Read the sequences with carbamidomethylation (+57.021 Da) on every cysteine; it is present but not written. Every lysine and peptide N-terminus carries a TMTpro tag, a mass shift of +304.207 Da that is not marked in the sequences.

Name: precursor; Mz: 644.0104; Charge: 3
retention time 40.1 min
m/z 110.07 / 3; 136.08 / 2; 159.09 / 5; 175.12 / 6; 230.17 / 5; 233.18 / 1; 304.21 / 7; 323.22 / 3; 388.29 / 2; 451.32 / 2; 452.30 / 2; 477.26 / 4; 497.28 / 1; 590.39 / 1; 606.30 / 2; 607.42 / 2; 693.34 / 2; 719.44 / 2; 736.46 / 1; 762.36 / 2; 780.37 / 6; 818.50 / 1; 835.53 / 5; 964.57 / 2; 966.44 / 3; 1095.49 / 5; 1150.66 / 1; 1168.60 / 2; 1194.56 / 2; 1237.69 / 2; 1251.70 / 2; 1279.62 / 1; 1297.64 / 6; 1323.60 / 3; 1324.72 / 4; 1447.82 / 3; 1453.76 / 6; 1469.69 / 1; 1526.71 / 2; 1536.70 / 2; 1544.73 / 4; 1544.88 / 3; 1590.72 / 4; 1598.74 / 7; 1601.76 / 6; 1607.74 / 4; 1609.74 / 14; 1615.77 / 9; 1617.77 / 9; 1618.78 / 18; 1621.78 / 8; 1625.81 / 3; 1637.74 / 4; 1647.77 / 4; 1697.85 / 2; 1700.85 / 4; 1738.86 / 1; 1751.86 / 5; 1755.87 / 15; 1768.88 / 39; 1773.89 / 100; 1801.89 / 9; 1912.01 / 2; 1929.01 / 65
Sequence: GDESSWEVEKR (confidence 99%)
PTMs: only the fixed ones | Explained intensity: 16% | Cleavages seen: 9 of 10 | Residues whose order the peaks leave open: G1-D2
Annotated peaks: 175.12 = y1, 607.42 = y2, 304.21 = y2^2, 736.46 = y3, 835.53 = y4, 964.57 = y5, 1150.66 = y6, 1237.69 = y7, 1324.72 = y8, 1453.76 = y9, 477.26 = b2, 606.30 = b3, 693.34 = b4, 780.37 = b5, 966.44 = b6, 1095.49 = b7, 1194.56 = b8, 1323.60 = b9, 590.39 = y2-NH3, 719.44 = y3-NH3, 818.50 = y4-NH3, 762.36 = b5-H2O, 159.09 = imm(W)

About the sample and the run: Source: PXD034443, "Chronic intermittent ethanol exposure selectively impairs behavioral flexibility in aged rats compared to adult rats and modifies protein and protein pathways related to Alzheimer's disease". The sample was obtained from Rattus norvegicus. Sample details: material: hippocampus; time: young adult (8 weeks old at start); tmt mix: ethanol gavage and water gavage rats; fraction: 16. Enzymatic digestion was performed using trypsin. The instrument used was Q Exactive HF.